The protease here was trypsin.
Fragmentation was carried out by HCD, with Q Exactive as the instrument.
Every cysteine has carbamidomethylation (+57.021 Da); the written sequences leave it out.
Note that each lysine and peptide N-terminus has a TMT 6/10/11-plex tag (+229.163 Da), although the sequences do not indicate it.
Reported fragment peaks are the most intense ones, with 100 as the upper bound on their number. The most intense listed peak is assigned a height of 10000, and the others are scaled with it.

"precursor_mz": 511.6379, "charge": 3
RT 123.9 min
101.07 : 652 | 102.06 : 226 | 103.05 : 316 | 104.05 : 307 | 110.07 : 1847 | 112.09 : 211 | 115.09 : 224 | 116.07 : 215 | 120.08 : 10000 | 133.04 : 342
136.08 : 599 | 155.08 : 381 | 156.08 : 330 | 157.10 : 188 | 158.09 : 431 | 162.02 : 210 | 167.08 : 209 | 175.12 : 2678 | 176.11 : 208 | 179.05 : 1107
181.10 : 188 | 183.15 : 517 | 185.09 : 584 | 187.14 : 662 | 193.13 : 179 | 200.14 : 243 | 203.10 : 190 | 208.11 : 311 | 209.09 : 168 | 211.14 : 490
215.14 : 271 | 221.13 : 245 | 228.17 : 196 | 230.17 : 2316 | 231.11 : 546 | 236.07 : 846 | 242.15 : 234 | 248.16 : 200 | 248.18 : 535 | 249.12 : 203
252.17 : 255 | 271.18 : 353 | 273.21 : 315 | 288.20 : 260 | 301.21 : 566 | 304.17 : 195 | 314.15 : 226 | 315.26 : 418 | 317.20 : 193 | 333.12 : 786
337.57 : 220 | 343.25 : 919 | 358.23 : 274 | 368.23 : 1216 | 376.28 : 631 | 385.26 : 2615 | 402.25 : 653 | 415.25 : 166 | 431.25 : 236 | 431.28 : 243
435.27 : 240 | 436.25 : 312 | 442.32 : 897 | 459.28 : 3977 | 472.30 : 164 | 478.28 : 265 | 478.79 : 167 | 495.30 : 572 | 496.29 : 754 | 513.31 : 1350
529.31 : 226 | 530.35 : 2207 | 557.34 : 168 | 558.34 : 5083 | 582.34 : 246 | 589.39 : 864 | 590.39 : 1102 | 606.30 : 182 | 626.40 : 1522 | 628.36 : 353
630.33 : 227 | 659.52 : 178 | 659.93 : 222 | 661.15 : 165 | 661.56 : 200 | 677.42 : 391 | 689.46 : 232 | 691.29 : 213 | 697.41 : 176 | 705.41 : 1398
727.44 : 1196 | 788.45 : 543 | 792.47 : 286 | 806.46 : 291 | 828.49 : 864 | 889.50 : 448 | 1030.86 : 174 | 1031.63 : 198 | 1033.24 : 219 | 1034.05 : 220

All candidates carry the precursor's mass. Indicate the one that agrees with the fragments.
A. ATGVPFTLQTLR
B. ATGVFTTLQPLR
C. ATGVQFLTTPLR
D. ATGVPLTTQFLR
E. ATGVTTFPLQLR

ATGVFTTLQPLR, labeled B. Matching the b and y ions to the spectrum gives 6 for A, 14 for B, 8 for C, 7 for D and 7 for E.

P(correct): 0.99
Ions assigned: 101.07 immonium Q; 112.09 immonium R-NH3; 120.08 immonium F; 157.10 GV internal; 158.09 y1-NH3; 175.12 y1; 183.15 PL-CO internal; 185.09 TT-H2O internal; 187.14 TL-CO internal; 193.13 y3^2+; 203.10 TT internal; 211.14 PL internal; 215.14 TL internal; 221.13 FT-CO internal; 230.17 tag ion; 231.11 FT-H2O internal; 242.15 LQ internal; 249.12 FT internal; 271.18 y2-NH3; 273.21 a1; 288.20 y2; 301.21 b1; 304.17 GVF internal; 368.23 y3-NH3; 385.26 y3; 402.25 b2; 431.28 a3; 459.28 b3; 495.30 y4-H2O; 496.29 y4-NH3; 513.31 y4; 530.35 a4; 558.34 b4; 626.40 y5; 677.42 a5; 705.41 b5; 727.44 y6; 788.45 b6-H2O; 806.46 b6; 828.49 y7; 889.50 b7-H2O